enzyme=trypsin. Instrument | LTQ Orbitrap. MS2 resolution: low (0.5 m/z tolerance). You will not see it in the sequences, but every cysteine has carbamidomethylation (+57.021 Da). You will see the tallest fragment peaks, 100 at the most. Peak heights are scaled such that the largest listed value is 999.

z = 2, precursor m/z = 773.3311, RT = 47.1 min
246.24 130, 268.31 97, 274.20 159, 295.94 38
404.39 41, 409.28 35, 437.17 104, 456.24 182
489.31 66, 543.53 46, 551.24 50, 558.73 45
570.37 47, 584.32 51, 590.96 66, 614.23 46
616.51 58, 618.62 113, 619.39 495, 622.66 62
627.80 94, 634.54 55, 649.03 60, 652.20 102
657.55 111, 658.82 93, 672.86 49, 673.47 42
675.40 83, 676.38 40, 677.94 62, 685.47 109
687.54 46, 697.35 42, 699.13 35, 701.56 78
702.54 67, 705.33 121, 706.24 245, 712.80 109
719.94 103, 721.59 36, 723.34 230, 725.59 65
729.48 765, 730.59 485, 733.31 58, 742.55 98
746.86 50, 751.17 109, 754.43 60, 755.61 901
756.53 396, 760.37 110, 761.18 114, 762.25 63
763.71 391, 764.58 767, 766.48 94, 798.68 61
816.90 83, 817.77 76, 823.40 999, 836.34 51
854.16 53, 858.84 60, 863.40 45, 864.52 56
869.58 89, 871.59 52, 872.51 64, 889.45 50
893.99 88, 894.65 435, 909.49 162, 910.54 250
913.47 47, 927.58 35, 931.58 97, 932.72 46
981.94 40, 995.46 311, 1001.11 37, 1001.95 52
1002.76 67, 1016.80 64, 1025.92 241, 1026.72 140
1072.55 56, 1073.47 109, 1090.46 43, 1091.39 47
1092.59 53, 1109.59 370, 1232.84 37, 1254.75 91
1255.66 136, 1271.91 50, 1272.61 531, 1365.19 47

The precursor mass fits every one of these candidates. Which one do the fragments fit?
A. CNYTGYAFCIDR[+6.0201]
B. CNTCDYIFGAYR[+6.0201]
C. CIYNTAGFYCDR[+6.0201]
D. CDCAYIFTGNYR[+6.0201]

Selected: C, CIYNTAGFYCDR[+6.0201].

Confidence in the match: high
Peak assignments: 246.24 a2; 274.20 b2; 409.28 a3; 437.17 b3; 456.24 y3; 551.24 b4; 619.39 y4; 627.80 y10-H2O++; 652.20 b5; 705.33 b6-H2O; 723.34 b6; 764.58 prec-H2O++; 766.48 y5; 823.40 y6; 894.65 y7; 909.49 b8-H2O; 927.58 b8; 995.46 y8; 1072.55 b9-H2O; 1073.47 b9-NH3; 1090.46 b9; 1092.59 y9-NH3; 1109.59 y9; 1255.66 y10-NH3; 1272.61 y10